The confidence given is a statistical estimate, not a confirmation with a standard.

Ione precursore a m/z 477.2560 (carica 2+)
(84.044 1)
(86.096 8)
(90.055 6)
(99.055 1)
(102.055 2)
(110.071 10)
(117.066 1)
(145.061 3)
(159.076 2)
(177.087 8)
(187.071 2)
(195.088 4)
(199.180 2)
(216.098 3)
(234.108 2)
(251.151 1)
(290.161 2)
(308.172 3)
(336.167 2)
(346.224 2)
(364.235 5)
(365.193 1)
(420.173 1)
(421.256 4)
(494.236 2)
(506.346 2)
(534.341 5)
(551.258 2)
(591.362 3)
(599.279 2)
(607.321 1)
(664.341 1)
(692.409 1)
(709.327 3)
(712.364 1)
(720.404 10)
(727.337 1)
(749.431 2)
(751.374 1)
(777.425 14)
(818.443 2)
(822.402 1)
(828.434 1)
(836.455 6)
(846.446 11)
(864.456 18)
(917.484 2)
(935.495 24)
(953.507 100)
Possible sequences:
* LLHGLGEGSA 0.99
Mods: none
Calculated monoisotopic mass: 952.4978 Da
Error: -0.4 ppm
Matched intensity: 78%
Cleavages seen: 8 of 9
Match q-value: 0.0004
Protein: Protein APCDD1 (APCDD1, Q8J025)
Residues: 17-26
Precursor neutral mass: 952.497 Da
Residues the ladder does not order: none
Peaks accounted for: [(84.04, "imm E-H2O"), (86.10, "imm L/I"), (90.06, "y1"), (102.06, "imm E"), (110.07, "imm H"), (159.08, "y2-H2O"), (177.09, "y2"), (199.18, "a2"), (216.10, "y3-H2O"), (234.11, "y3"), (308.17, "int(LHG)"), (346.22, "b3-H2O"), (364.24, "b3"), (365.19, "int(HGLG)"), (420.17, "y5"), (421.26, "b4"), (506.35, "a5"), (534.34, "b5"), (591.36, "b6"), (692.41, "a7"), (709.33, "y8-H2O"), (720.40, "b7"), (727.34, "y8"), (749.43, "a8"), (777.43, "b8"), (846.45, "b9-H2O"), (864.46, "b9"), (953.51, "p")]

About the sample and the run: The sample is from Homo sapiens. The peptides were not produced by a protease digestion step. Source instrument: Orbitrap Fusion.